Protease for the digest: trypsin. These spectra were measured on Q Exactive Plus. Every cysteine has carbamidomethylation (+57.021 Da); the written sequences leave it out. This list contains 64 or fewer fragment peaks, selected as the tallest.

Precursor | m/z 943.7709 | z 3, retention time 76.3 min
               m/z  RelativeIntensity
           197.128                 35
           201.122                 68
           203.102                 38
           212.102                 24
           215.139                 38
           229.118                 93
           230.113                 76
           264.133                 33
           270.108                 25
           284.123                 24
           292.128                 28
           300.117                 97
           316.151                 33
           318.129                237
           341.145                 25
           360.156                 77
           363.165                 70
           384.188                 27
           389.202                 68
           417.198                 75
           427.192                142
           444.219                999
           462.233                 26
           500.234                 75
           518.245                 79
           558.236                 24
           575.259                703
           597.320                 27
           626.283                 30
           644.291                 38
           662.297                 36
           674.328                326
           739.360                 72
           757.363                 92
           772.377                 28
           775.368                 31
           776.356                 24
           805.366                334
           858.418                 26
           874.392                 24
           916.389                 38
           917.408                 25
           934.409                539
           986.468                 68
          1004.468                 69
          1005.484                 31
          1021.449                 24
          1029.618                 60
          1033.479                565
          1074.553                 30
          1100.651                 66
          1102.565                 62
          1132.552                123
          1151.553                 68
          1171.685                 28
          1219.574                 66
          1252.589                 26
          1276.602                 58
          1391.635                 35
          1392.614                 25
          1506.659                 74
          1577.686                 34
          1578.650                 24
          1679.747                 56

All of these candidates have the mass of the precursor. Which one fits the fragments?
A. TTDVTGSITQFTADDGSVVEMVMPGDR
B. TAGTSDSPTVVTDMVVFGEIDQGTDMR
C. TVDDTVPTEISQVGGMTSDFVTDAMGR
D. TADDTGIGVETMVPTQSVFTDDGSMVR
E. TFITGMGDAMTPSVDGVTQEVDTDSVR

A, which is TTDVTGSITQFTADDGSVVEMVMPGDR.

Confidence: 99%
Fragment assignments:
444.219: y4
674.328: y6
805.366: y7
934.409: y8
1033.479: y9
1132.552: y10
1219.574: y11
1276.602: y12
1391.635: y13
1506.659: y14
1577.686: y15
203.102: b2
318.129: b3
417.198: b4
518.245: b5
575.259: b6
662.297: b7
1151.553: b11
1252.589: b12
427.192: y4-NH3
558.236: y5-NH3
916.389: y8-H2O
300.117: b3-H2O
500.234: b5-H2O
644.291: b7-H2O
757.363: b8-H2O
858.418: b9-H2O
986.468: b10-H2O
1679.747: b17-H2O
389.202: a4
197.128: int(IT-H2O)
201.122: int(VT)
212.102: int(TQ-H2O)
215.139: int(IT)
229.118: int(VE)
230.113: int(TQ)
270.108: int(PGD)
316.151: int(TDV)
360.156: int(VEM)